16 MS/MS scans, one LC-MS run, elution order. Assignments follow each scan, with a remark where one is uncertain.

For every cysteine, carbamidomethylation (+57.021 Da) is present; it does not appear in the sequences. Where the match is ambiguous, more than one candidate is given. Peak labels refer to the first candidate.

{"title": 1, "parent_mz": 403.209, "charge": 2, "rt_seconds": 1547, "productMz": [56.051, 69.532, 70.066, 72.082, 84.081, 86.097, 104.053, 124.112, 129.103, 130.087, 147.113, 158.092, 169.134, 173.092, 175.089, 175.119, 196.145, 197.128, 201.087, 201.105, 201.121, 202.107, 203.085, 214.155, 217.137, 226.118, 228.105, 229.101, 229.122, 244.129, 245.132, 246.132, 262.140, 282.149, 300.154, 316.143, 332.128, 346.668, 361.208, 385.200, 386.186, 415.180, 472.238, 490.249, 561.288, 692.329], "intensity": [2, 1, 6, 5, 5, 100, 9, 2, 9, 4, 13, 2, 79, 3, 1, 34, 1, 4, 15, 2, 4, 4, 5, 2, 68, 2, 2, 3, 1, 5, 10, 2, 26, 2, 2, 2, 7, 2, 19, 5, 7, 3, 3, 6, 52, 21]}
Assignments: nothing assigned
Matches: no confident match

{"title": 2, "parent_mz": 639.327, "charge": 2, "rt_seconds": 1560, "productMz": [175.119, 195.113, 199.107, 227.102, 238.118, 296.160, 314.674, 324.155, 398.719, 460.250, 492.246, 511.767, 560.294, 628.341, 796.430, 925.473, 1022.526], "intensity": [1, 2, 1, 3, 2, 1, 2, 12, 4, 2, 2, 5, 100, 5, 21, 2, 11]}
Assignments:
175.119	y1
1022.526	y9
511.767	y9^2+
199.107	b2
238.118	b3-18
Matches:
  TPGATAFVQTER 55%

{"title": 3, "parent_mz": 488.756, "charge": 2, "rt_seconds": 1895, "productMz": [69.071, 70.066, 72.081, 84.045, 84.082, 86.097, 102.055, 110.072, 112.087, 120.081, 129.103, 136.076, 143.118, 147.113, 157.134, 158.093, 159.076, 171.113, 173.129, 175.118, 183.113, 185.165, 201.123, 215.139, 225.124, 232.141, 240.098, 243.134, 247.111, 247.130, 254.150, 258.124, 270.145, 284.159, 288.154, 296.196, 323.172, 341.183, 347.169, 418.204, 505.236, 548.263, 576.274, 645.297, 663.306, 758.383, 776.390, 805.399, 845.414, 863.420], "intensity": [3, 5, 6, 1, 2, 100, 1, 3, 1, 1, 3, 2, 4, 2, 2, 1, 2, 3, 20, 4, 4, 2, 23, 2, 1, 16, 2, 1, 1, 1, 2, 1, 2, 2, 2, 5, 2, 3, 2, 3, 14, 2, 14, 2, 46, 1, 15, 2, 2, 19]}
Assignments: nothing assigned
Matches: unidentified

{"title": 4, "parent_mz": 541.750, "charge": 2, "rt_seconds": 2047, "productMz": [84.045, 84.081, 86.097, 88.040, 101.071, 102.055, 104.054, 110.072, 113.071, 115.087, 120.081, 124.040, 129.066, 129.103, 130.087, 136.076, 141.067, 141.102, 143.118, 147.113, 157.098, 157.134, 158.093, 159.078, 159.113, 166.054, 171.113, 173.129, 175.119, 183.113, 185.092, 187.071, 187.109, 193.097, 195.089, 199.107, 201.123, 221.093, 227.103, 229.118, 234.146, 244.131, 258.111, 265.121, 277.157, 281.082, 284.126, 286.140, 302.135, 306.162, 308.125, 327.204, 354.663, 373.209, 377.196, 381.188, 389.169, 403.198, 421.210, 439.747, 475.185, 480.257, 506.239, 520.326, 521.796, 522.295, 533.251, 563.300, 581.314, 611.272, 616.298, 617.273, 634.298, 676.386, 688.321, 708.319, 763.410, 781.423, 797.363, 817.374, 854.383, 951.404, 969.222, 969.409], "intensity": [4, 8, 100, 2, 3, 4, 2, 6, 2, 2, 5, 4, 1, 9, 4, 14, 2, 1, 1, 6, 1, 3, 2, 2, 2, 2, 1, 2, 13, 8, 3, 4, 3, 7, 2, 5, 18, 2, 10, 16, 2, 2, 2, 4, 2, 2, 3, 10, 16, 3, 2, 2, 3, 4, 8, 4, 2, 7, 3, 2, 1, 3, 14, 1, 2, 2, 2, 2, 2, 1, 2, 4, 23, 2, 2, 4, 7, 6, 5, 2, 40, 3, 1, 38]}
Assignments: nothing assigned
Matches: not identified

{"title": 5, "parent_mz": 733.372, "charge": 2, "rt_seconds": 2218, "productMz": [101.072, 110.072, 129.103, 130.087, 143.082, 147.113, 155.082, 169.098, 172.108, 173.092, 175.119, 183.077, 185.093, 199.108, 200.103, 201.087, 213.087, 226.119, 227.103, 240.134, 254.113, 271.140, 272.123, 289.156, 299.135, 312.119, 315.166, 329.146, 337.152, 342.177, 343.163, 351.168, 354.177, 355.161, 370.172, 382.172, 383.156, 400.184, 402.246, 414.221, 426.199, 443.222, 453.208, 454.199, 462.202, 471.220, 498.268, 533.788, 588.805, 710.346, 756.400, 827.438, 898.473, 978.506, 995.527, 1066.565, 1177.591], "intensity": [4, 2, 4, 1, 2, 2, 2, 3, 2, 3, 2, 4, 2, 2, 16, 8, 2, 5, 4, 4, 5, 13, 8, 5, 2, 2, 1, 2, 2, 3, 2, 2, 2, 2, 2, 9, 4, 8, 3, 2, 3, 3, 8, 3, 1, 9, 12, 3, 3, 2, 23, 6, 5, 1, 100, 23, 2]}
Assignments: nothing assigned
Matches: no confident match

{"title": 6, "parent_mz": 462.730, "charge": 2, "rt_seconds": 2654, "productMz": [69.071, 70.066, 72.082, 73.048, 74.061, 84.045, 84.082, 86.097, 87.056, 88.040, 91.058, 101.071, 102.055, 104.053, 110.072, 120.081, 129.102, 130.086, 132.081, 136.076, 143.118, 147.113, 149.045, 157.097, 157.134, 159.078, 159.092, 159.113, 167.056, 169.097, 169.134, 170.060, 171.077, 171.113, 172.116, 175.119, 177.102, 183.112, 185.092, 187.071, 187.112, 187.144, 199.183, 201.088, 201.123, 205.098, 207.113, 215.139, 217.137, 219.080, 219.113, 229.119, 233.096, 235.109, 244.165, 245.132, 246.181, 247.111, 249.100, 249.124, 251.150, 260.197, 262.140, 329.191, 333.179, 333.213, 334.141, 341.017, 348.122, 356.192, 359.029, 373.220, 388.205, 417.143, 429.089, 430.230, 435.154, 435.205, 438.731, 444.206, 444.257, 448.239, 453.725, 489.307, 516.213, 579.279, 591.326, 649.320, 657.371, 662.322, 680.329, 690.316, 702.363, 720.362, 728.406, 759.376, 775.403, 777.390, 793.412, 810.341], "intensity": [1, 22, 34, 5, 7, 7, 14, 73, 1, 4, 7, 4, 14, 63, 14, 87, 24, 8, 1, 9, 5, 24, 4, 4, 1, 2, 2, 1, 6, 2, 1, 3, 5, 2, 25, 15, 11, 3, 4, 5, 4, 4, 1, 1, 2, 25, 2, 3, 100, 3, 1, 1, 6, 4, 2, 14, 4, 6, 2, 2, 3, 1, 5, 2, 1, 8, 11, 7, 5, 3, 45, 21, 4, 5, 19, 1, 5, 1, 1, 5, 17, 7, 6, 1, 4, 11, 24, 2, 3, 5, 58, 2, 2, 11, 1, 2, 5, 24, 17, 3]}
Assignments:
147.113	y1
246.181	y2
333.213	y3
448.239	y4
579.279	y5
680.329	y6
793.412	y7
245.132	b2
129.102	y1-18
130.086	y1-17
430.230	y4-18
662.322	y6-18
775.403	y7-18
388.205	y7-18^2+
217.137	a2
453.725	prec-18^2+
187.144	int. LT-28
215.139	int. LT
233.096	int. TM
348.122	int. TMD
435.154	int. TMDS
72.082	imm V
74.061	imm T
84.082	imm K-17
86.097	imm L/I
88.040	imm D
104.053	imm M
Matches:
  MLTMDSVK 99%
Probably co-isolated: FGEFAPTR, 2+, precursor 462.73. Ions: y1 175.119, b2 205.098, b3 334.141, y3 373.220, y4 444.257, y5 591.326, y6 720.362, y7 777.390

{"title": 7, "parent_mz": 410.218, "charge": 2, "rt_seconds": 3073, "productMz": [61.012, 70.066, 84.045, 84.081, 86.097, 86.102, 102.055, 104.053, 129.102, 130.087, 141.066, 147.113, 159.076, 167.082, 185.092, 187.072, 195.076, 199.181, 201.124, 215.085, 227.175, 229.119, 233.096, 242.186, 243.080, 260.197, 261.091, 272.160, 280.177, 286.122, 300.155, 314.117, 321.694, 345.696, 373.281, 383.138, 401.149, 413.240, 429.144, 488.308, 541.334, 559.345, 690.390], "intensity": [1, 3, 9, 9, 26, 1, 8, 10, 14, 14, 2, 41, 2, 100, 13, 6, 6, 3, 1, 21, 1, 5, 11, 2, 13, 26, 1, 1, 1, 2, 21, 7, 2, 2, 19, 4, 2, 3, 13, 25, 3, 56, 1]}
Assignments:
147.113	y1
260.197	y2
373.281	y3
488.308	y4
559.345	y5
280.177	y5^2+
690.390	y6
345.696	y6^2+
261.091	b2
129.102	y1-18
130.087	y1-17
242.186	y2-18
541.334	y5-18
243.080	b2-18
314.117	b3-18
429.144	b4-18
102.055	a1
233.096	a2
159.076	int. AD-28
187.072	int. AD
199.181	int. IL-28
201.124	int. DI-28
227.175	int. IL
229.119	int. DI
300.155	int. ADI
413.240	int. ADIL
84.045	imm E-18
84.081	imm K-17
86.097	imm L/I
104.053	imm M
Matches:
  EMADILK 95%

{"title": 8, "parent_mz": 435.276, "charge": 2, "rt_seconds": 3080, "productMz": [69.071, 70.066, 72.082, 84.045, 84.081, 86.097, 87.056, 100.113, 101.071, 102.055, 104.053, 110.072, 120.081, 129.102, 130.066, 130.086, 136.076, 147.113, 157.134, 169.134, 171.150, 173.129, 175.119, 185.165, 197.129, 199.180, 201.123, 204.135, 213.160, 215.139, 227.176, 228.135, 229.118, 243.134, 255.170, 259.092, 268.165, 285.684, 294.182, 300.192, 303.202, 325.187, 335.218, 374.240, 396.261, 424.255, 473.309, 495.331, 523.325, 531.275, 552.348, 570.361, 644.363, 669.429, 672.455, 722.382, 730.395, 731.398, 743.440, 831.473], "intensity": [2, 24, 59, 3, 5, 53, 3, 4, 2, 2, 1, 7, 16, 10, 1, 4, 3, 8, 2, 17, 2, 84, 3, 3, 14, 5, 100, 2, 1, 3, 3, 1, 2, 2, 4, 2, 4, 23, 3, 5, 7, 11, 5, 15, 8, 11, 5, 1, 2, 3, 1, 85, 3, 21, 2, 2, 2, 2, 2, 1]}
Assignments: nothing assigned
Matches: not identified

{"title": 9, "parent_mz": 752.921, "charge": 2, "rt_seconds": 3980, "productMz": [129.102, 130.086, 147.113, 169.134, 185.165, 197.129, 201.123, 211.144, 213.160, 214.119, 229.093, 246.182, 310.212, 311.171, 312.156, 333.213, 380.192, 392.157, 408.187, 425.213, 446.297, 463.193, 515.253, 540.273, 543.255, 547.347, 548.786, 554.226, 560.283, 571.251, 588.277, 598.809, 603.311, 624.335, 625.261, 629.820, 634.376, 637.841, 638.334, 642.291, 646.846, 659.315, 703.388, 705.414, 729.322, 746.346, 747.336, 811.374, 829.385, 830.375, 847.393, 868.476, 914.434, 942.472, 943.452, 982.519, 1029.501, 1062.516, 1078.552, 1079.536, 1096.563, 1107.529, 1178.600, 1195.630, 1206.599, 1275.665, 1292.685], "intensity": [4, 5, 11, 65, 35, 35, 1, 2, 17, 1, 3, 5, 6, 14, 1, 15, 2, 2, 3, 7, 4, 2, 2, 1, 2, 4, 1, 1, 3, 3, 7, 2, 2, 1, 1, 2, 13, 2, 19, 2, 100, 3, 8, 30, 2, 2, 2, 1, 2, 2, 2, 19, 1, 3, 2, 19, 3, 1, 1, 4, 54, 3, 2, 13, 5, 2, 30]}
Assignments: nothing assigned
Matches: no confident match

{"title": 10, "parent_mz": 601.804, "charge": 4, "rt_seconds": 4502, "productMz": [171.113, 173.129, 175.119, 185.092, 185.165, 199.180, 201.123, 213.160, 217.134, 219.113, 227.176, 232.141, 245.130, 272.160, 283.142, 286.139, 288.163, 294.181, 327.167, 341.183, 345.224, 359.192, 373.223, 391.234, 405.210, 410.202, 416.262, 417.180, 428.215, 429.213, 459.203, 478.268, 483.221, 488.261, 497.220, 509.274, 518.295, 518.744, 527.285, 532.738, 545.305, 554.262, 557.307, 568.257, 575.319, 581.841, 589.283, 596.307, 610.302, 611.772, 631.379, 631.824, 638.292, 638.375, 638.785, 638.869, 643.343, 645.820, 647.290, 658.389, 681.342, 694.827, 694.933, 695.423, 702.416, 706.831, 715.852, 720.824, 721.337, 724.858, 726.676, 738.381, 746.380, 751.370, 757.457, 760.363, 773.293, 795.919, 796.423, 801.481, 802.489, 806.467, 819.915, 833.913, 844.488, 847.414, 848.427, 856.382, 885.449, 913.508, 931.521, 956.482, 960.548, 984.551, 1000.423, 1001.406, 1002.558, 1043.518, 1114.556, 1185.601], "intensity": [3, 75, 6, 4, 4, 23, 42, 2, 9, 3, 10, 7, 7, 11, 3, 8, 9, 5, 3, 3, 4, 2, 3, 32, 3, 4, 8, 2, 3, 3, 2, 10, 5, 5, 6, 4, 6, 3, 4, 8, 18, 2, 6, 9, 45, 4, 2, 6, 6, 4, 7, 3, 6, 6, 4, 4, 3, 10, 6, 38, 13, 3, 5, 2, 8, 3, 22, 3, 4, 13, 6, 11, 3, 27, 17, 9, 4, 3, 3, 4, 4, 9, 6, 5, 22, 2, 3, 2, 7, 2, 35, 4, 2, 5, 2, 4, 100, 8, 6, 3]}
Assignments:
294.181	y2
391.234	y3
478.268	y4
575.319	y5
288.163	y5^2+
738.381	y6
885.449	y7
956.482	y8
1043.518	y9
1114.556	y10
1185.601	y11
847.414	y15^2+
726.676	y19^3+
227.176	b2
610.302	b10^2+
645.820	b11^2+
681.342	b12^2+
724.858	b13^2+
833.913	b15^2+
373.223	y3-18
557.307	y5-18
715.852	b13-18^2+
751.370	b14-18^2+
199.180	a2
429.213	int. PSPF
Matches:
  LLFAEHHFSHAASAFYPSPFK 99%
Probably co-isolated: TVASSVIEAIGR, 2+, precursor 601.84. Ions: y1 175.119, b2 201.123, y2 232.141, b3 272.160, y3 345.224, b4 359.192, y4 416.262, y5 545.305, y6 658.389, y7 757.457, y8 844.488, y9 931.521, y10 1002.558

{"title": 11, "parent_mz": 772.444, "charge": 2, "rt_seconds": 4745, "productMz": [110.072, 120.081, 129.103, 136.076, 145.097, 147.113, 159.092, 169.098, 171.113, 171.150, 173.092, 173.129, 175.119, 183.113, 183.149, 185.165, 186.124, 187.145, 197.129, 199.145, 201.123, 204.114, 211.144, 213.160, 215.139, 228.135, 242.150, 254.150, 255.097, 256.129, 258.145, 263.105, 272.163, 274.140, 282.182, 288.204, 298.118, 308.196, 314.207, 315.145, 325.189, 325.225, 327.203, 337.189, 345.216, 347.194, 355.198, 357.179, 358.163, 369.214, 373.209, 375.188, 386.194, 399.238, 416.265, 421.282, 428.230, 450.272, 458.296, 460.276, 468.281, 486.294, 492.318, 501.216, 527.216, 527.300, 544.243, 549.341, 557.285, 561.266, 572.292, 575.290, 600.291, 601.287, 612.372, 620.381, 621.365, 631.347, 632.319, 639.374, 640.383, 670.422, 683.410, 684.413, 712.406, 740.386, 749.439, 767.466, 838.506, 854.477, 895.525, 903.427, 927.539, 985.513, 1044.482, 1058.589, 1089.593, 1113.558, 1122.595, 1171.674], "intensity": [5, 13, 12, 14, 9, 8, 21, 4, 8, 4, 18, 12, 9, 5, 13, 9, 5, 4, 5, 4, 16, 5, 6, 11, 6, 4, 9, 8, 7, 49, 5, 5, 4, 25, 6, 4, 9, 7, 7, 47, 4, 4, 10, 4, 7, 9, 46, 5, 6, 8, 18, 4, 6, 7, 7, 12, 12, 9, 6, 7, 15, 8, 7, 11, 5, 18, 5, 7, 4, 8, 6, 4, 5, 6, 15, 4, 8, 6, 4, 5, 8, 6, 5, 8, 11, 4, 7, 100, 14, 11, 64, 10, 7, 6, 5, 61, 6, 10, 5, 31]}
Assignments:
147.113	y1
347.194	y3
460.276	y4
670.422	y6
767.466	y7
838.506	y8
895.525	y9
1058.589	y10
1171.674	y11
173.092	b2
274.140	b3
373.209	b4
486.294	b5
129.103	y1-18
258.145	y2-18
256.129	b3-18
355.198	b4-18
468.281	b5-18
631.347	b6-18
145.097	a2
345.216	a4
458.296	a5
169.098	int. AP
173.129	int. TV-28
183.113	int. TV-18
183.149	int. PL-28
185.165	int. VL-28
201.123	int. TV
211.144	int. PL
213.160	int. VL
254.150	int. ATV-18
272.163	int. ATV
308.196	int. PPL
314.207	int. TVL
421.282	int. PPLI
492.318	int. PPLIA
621.365	int. PPLIAE
136.076	imm Y
Matches:
  TATVLYGAPPLIAEK 90%

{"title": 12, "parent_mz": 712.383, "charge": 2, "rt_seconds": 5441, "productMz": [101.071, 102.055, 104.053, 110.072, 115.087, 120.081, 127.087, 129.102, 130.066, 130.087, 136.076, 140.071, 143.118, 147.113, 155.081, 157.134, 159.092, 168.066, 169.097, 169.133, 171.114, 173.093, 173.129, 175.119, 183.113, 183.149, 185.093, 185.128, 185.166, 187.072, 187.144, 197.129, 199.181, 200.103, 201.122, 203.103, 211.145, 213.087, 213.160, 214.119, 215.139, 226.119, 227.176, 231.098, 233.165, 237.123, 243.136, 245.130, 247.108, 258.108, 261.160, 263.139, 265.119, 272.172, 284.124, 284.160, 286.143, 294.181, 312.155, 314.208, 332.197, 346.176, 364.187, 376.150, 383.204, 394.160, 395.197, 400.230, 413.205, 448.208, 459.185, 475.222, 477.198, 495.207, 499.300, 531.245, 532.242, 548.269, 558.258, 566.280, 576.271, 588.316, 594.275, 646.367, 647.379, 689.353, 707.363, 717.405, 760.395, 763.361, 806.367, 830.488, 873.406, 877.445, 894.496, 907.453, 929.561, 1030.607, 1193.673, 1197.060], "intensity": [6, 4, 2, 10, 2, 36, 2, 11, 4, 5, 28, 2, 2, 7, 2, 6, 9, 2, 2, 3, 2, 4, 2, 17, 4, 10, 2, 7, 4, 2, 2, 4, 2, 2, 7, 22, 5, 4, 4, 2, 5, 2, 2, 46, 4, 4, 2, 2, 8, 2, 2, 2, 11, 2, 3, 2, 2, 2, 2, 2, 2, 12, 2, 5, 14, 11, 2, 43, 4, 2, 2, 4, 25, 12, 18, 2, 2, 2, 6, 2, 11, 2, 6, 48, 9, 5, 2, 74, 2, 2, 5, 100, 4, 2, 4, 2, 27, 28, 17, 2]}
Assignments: nothing assigned
Matches: unknown

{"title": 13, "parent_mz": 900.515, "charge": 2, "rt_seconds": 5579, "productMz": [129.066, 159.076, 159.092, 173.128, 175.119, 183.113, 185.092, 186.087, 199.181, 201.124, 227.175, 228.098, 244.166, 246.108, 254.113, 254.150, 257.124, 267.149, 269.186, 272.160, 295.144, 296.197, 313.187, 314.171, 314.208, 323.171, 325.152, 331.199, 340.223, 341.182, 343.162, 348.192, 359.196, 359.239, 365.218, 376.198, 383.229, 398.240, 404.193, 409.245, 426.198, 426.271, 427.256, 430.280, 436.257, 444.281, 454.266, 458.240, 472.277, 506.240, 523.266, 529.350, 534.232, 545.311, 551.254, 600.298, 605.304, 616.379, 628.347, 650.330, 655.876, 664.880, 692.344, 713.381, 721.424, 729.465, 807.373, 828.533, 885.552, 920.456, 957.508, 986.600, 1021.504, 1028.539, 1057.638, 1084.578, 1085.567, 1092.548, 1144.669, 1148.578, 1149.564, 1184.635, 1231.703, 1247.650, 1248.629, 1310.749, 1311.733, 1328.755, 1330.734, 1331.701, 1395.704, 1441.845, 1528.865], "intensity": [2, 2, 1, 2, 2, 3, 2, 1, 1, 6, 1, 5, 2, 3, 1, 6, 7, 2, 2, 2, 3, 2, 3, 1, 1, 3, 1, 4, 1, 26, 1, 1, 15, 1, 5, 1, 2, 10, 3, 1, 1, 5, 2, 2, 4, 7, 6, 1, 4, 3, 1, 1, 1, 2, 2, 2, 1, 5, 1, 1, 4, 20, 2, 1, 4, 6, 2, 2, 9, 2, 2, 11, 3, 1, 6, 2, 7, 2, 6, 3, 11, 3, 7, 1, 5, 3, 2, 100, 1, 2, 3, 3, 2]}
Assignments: nothing assigned
Matches: no reliable match

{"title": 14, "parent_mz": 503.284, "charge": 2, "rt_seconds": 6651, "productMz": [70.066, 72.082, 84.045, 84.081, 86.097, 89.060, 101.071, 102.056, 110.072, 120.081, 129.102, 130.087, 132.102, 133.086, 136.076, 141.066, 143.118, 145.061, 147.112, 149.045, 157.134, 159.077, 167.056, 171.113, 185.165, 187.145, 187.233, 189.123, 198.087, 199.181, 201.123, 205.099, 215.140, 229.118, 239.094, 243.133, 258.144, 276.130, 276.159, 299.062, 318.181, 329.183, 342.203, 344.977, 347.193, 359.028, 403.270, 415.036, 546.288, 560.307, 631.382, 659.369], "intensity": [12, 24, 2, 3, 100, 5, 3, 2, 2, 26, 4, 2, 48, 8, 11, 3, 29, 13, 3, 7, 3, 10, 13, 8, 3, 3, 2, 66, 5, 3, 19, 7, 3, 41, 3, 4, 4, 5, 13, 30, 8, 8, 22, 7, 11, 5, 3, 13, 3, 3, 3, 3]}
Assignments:
132.102	y1
189.123	y2
276.159	y3
347.193	y4
229.118	b2
342.203	b3
171.113	y2-18
258.144	y3-18
329.183	y4-18
201.123	a2
141.066	int. AS-18
145.061	int. SG
159.077	int. AS
205.099	int. GF
215.140	int. EL-28
243.133	int. EL
318.181	int. LGF
72.082	imm V
84.045	imm E-18
86.097	imm L/I
102.056	imm E
120.081	imm F
Matches:
  VELLGFASGL 90%

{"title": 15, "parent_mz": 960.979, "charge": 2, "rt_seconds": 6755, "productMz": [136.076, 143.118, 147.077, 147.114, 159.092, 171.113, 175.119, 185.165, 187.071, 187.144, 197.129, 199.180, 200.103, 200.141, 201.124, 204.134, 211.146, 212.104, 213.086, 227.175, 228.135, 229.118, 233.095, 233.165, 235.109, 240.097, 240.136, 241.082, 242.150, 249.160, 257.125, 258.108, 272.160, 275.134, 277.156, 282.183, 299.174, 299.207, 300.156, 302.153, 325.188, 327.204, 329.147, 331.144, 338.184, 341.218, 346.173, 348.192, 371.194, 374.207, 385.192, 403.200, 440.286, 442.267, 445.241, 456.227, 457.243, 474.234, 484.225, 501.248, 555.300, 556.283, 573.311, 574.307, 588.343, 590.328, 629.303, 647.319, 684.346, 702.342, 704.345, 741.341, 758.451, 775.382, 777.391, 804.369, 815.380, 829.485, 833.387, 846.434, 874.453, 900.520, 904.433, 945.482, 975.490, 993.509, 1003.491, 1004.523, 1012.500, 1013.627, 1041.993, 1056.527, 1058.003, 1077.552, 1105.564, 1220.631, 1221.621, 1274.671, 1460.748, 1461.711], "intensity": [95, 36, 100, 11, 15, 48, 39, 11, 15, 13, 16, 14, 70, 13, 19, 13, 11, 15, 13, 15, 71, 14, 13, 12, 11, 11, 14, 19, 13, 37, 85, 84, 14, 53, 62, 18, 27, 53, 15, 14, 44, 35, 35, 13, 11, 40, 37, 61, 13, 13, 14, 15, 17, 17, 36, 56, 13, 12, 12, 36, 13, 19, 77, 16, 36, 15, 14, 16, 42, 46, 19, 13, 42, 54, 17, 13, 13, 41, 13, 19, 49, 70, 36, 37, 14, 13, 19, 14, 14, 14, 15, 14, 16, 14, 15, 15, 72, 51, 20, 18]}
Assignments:
147.077	y1
275.134	y2
346.173	y3
445.241	y4
647.319	y6
775.382	y7
171.113	b2
302.153	b3
403.200	b4
474.234	b5
573.311	b6
702.342	b7
257.125	y2-18
258.108	y2-17
329.147	y3-17
385.192	b4-18
456.227	b5-18
555.300	b6-18
684.346	b7-18
143.118	a2
242.150	int. AVA
272.160	int. TAV
299.174	int. VAQ
300.156	int. AVE
331.144	int. AQM
348.192	int. YLA
374.207	int. PYL
704.345	int. PYLAQM
136.076	imm Y
Matches:
  GIMTAVEPYLAQMAVAQQ 99%

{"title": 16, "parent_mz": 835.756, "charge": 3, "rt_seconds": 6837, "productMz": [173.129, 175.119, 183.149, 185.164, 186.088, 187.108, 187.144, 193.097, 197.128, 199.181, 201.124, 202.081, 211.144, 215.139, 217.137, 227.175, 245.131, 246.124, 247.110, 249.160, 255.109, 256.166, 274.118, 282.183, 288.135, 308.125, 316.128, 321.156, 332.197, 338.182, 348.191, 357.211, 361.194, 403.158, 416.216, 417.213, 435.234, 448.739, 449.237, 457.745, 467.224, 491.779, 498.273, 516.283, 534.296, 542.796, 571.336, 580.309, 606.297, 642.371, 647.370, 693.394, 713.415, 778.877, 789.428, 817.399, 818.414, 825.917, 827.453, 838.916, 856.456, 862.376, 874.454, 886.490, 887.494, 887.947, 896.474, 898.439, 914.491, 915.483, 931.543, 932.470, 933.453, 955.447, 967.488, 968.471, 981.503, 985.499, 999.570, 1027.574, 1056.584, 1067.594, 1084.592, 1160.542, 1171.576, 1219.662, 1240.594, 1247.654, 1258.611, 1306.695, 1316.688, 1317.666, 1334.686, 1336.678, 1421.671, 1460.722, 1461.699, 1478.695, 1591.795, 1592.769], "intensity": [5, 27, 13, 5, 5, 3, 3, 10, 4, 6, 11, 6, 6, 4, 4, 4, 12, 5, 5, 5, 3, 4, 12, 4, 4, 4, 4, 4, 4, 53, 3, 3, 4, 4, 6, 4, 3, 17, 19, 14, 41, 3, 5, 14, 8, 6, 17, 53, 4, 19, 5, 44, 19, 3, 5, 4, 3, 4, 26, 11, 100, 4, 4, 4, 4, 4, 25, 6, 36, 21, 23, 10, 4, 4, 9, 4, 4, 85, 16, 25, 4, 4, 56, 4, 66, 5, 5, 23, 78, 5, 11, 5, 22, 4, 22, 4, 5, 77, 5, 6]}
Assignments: nothing assigned
Matches: no reliable match

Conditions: The analysed material came from Methylocystis hydrogenophila. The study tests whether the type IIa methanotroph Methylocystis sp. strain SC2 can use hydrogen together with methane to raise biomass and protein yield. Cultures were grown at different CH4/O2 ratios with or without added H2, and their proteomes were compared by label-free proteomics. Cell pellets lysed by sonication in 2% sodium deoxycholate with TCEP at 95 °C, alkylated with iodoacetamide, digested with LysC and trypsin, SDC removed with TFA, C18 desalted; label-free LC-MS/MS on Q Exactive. Conditions of this sample: strain: SC2; material: cells. Digested with trypsin. Acquisition instrument: Q Exactive.